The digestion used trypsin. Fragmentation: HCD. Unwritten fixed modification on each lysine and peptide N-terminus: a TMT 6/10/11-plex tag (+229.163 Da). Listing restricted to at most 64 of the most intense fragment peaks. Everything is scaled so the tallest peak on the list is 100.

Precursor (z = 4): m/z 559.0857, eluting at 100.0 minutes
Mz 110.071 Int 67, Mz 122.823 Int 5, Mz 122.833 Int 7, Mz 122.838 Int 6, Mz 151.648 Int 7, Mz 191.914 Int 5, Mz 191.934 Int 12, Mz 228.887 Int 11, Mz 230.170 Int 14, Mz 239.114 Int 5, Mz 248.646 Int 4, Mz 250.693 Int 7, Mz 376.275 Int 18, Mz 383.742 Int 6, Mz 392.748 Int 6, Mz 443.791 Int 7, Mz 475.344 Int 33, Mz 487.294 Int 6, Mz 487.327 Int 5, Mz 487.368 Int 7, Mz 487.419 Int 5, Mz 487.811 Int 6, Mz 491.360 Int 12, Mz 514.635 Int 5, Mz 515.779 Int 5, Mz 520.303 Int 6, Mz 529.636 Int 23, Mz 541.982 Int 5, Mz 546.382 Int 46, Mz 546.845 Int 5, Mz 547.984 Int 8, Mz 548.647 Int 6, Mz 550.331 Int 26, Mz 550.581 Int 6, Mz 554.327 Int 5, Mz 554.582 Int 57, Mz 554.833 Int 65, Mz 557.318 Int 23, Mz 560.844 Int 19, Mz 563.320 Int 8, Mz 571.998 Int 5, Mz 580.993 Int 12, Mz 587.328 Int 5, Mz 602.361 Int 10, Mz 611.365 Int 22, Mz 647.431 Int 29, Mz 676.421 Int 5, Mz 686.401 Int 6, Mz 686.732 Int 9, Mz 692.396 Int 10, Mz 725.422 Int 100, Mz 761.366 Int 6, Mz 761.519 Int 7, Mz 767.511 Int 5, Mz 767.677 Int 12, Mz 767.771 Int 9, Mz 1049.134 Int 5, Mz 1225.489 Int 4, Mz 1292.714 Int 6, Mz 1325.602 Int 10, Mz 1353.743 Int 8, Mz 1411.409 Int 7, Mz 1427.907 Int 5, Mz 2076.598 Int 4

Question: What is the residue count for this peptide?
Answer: 14 residues in total.

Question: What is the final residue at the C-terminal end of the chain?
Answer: That is lysine (K).

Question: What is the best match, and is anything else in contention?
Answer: AKVESFTLDHTAVK (99%)

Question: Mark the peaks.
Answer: y_1 (376.275); y_2 (475.344); y_3 (546.382); y_4 (647.431); y_5++ (392.748); b_4++ (443.791); b_6++ (560.844); b_7++ (611.365); b_9++ (725.422); b_10+++ (529.636); b_11+++ (563.320); y_5-H2O++ (383.742); b_7-H2O++ (602.361); precursor-H2O++++ (554.582); precursor-NH3++++ (554.833); int(HT) (239.114); immonium H (110.071); intact tag (230.170)

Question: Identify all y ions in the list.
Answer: y1, y2, y3, y4 and y5.

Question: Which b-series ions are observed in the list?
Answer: b4, b6, b7, b9, b10 and b11.